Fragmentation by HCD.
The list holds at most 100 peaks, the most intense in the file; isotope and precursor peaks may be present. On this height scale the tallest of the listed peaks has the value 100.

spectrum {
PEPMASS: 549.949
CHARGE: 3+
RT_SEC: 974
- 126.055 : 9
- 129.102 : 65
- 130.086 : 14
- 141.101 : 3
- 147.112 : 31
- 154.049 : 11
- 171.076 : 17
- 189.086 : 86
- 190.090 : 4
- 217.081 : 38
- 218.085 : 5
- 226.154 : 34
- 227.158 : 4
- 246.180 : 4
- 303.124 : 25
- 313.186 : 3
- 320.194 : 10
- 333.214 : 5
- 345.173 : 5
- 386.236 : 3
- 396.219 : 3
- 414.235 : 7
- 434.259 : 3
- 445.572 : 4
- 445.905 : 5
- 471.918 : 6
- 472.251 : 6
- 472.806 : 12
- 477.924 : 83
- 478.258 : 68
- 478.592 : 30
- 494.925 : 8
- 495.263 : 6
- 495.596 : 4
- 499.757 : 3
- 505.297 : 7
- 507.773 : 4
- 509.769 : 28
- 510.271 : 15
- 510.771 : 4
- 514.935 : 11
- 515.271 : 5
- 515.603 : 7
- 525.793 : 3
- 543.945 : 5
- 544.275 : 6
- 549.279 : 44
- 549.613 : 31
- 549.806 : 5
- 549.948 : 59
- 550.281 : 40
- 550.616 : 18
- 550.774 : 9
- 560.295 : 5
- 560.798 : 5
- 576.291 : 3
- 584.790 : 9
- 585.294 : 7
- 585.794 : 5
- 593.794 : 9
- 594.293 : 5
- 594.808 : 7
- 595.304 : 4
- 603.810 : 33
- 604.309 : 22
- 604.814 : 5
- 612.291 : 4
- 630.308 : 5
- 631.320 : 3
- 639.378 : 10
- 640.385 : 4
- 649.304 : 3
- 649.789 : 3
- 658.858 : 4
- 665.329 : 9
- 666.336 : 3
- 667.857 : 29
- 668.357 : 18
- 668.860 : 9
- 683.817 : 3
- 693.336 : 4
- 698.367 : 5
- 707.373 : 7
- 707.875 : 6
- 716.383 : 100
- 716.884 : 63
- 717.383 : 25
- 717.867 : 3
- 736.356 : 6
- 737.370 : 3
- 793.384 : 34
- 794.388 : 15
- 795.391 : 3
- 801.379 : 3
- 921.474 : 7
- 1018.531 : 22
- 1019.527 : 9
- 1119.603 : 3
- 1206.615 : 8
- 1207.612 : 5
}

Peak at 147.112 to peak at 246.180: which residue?
A residue mass of 99.068, that of valine (V), matches the observed gap of 99.068.

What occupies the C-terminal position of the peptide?
K, lysine.

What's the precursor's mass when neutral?
A neutral mass of 1646.825 Da follows from (m/z − 1.00728) × 3.

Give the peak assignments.
147.112 y(1) +K; 246.180 y(2) +V; 333.214 y(3) +S; 434.259 y(4) +T; 505.297 y(5) +A; 665.329 y(6) +C(cam); 793.384 y(8) +GA; 921.474 y(9) +K; 1018.531 y(10) +P; 509.769 y(10)(2+); 560.295 y(11)(2+) +T; 1206.615 y(12) +S; 603.810 y(12)(2+); 667.857 y(13)(2+) +K; 445.572 y(13)(3+); 716.383 y(14)(2+) +P; 477.924 y(14)(3+); 217.081 b(2) +SE; 630.308 b(6); 129.102 y(1)-H2O; 130.086 y(1)-NH3; 594.808 y(12)-H2O(2+); 707.373 y(14)-H2O(2+); 612.291 b(6)-H2O; 189.086 a(2); 543.945 prec-H2O(3+); 544.275 prec-NH3(3+); 549.948 prec(3+); 226.154 internal PK; 313.186 internal PKS; 414.235 internal PKST; 639.378 internal PKSTPK; 190.090 a(2) isotope; 218.085 b(2) isotope; 227.158 internal PK isotope; 445.905 y(13)(3+) isotope; 478.258 y(14)(3+) isotope; 478.592 y(14)(3+) 2nd isotope; 510.271 y(10)(2+) isotope; 510.771 y(10)(2+) 2nd isotope; 550.281 prec(3+) isotope; 550.616 prec(3+) 2nd isotope; 560.798 y(11)(2+) isotope; 595.304 y(12)-H2O(2+) isotope; 604.309 y(12)(2+) isotope; 604.814 y(12)(2+) 2nd isotope; 640.385 internal PKSTPK isotope; 666.336 y(6) isotope; 668.357 y(13)(2+) isotope; 668.860 y(13)(2+) 2nd isotope; 707.875 y(14)-H2O(2+) isotope; 716.884 y(14)(2+) isotope; 717.383 y(14)(2+) 2nd isotope; 794.388 y(8) isotope; 795.391 y(8) 2nd isotope; 1019.527 y(10) isotope; 1207.612 y(12) isotope

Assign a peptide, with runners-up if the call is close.
SEPKSTPKGAC(cam)ATSVK, confident, 99%